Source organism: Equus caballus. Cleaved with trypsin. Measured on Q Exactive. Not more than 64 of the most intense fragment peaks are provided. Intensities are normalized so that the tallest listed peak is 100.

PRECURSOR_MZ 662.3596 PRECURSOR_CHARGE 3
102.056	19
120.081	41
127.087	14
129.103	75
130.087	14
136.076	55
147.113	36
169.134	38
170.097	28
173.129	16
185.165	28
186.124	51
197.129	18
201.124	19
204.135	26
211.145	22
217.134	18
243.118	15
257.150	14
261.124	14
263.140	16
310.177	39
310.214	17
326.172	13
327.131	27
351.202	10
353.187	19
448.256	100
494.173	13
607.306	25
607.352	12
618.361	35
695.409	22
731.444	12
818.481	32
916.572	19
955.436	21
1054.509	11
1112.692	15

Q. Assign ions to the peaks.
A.
147.113  y1+
204.135  y2+
351.202  y3+
448.256  y4+
618.361  y6+
731.444  y7+
818.481  y8+
211.145  b2+
955.436  b9+
1054.509  b10+
129.103  y1-H2O+
130.087  y1-NH3+
186.124  y2-H2O+
327.131  int. PND
102.056  imm. E
120.081  imm. F

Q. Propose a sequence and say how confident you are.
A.
#1 LPNDVTEGEVISLGLPFGK	99%

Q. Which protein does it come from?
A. Polypyrimidine tract-binding protein 1 (PTBP1, A0A9L0S312), residues 213 to 231.

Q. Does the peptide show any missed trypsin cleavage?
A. Count: 0.

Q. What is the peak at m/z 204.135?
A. Assignment for m/z 204.135: y2+, i.e. the last 2 residues (GK), charge 1+.